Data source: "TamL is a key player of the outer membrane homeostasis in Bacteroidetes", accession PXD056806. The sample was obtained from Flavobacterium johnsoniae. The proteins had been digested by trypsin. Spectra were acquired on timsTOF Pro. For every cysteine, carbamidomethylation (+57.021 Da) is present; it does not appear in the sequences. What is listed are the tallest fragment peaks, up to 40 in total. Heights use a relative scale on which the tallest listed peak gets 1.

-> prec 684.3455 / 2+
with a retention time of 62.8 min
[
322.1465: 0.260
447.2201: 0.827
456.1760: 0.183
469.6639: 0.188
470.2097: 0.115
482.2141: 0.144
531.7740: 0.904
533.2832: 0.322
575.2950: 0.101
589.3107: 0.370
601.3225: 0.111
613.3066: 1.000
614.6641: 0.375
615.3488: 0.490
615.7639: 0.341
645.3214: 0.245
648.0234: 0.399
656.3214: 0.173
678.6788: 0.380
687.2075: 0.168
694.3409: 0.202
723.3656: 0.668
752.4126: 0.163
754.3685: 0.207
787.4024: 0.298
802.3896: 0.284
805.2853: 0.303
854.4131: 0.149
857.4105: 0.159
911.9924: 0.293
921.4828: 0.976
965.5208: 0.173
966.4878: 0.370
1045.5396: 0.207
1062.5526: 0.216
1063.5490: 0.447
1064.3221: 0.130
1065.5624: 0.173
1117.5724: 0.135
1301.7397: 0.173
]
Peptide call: AAYPLEYIADNK, 0.90
Formula: C63H94N14O20
Theoretical neutral mass: 1366.6769 Da
Share of listed intensity explained: 38%
Backbone bonds with an ion: 4 of 11
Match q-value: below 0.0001
Source protein: Glycine dehydrogenase (decarboxylating) (gcvP, A5FMT0)
Taxon: Flavobacterium johnsoniae
Residues the ladder does not order: P4-E6, Y7-I8, A9-K12
Peak annotations:
447.22 y4
531.77 y9++
613.31 y10++
645.32 b6
723.37 y6
921.48 b8
1062.55 y9